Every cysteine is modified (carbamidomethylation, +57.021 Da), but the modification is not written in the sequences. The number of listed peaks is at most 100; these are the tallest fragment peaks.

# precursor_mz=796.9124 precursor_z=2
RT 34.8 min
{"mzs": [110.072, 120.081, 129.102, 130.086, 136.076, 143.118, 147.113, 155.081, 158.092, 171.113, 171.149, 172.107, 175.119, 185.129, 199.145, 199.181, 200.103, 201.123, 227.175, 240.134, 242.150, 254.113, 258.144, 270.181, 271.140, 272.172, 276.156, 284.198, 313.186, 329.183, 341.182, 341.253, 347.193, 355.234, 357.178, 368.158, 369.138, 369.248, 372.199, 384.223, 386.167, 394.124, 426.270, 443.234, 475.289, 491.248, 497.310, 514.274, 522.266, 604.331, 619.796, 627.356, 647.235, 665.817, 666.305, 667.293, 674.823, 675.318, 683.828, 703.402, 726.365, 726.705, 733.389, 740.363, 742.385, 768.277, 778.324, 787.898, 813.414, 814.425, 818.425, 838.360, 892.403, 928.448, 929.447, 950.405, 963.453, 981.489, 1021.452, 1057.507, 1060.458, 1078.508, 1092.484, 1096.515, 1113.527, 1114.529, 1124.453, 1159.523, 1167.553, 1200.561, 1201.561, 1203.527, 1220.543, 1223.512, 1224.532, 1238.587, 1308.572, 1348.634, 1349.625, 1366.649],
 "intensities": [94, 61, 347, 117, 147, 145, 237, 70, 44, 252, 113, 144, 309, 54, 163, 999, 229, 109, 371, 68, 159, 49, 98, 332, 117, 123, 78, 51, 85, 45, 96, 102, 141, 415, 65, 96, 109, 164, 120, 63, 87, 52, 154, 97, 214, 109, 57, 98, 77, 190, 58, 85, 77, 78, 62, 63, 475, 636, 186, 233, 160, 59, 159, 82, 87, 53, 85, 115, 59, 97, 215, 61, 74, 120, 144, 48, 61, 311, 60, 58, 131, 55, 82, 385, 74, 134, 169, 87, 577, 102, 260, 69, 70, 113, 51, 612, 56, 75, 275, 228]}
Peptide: LIQAADYDVEKAEK
Probability correct: 0.99
Molecular formula: C70H113N17O25
Monoisotopic mass: 1591.8094 Da
Precursor error: +0.6 ppm
Share of listed intensity explained: 59%
Cleavages seen: 13 of 13
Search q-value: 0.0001
Measured neutral mass: 1591.810 Da
Order not shown by the fragments: none
Explained peaks: y(1)-H2O 129.10 | y(1)-NH3 130.09 | Imm-Y 136.08 | y(1) 147.11 | internal-QA-CO 172.11 | a(2) 199.18 | internal-QA 200.10 | b(2) 227.18 | internal-IQ 242.15 | y(2)-H2O 258.14 | internal-QAA 271.14 | y(2) 276.16 | internal-IQA 313.19 | y(3)-H2O 329.18 | y(3) 347.19 | b(3) 355.23 | internal-IQAA 384.22 | internal-QAAD 386.17 | internal-DYD 394.12 | b(4) 426.27 | y(4) 475.29 | y(8)²⁺ 491.25 | b(5) 497.31 | y(5) 604.33 | y(11)²⁺ 619.80 | y(12)-H2O²⁺ 674.82 | y(12)-NH3²⁺ 675.32 | y(12)²⁺ 683.83 | y(6) 703.40 | y(13)²⁺ 740.36 | y(7) 818.43 | y(8) 981.49 | y(9)-H2O 1078.51 | y(9) 1096.52 | y(10) 1167.55 | y(11) 1238.59 | y(12)-H2O 1348.63 | y(12)-NH3 1349.63 | y(12) 1366.65

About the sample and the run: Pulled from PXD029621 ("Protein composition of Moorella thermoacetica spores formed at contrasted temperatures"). Sample organism: Moorella thermoacetica ATCC 39073. Sample details: strain: ATCC 39073; material: spores; treatment: sporulation at 55 °C; medium: meat liver agar; extract: total spore protein extract. Protein cleavage by trypsin. Spectra from Exactive Plus, fragmentation method HCD.